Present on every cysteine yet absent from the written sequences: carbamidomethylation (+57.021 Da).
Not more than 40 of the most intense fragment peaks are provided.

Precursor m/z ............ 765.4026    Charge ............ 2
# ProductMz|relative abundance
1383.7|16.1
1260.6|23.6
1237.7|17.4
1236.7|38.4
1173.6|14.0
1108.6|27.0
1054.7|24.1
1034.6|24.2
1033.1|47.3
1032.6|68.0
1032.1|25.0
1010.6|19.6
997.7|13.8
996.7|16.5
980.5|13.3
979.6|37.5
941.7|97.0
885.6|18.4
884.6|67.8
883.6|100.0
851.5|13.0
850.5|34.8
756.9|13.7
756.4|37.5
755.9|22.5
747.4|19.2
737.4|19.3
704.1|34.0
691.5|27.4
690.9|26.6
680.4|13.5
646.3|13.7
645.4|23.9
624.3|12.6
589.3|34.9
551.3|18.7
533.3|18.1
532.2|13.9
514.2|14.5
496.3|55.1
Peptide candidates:
  (pyro)-QRLDQLLEEQFK [99%]
Modifications: cyclisation to pyroglutamate on the N-terminus; Formula: C68H108N18O22; Precursor mass error: +1.4 ppm; Cleavages seen: 8 of 11; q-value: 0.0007; From protein: Large ribosomal subunit protein uL29 (rpmC, A0A1E7YTS4); Position in protein: 16-27; Organism: Acidithiobacillus caldus; Precursor neutral mass: 1528.791 Da
Fragment ions:
y4 551.3
y5 680.4
y8 1034.6
b4 496.3
b5 624.3
b6 737.4
b7 850.5
b8 979.6
b9 1108.6
b10 1236.7
b11 1383.7
y4-H2O 533.3
parent-H2O(2+) 756.4
b7 13C 851.5
b8 13C 980.5
b10 13C 1237.7

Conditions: The material is from Acidithiobacillus caldus. Sample conditions: material: planktonic cells. enzyme=trypsin. Instrument for these spectra: LTQ Orbitrap Elite. Fragments were measured at unit resolution, so match them within 0.5 m/z.